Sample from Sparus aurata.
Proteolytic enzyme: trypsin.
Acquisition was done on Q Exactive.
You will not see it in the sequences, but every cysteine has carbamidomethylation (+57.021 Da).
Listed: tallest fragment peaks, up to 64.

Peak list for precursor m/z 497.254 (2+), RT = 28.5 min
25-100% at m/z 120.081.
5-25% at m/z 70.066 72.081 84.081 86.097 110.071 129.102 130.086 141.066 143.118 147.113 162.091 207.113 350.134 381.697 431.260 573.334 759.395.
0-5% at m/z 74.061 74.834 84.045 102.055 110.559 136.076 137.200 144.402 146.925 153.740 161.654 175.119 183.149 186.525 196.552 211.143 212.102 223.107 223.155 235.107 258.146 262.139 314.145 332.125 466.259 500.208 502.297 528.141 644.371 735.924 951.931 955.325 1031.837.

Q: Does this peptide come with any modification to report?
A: The answer is no.

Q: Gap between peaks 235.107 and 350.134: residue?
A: Difference 115.027, in line with aspartate (D) (residue mass 115.027).

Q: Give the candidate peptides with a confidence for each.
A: FSDAAANGIK - confident

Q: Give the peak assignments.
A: immonium F at 120.081 | immonium L/I at 86.097 | a2 at 207.113 | immonium K-NH3 at 84.081 | y8 at 759.395 | y1 at 147.113 | y6 at 573.334 | b3 at 350.134 | y4 at 431.260 | y1-NH3 at 130.086 | y1-H2O at 129.102 | y7 at 644.371 | b3-H2O at 332.125 | b2 at 235.107 | y5 at 502.297 | int(AANG) at 314.145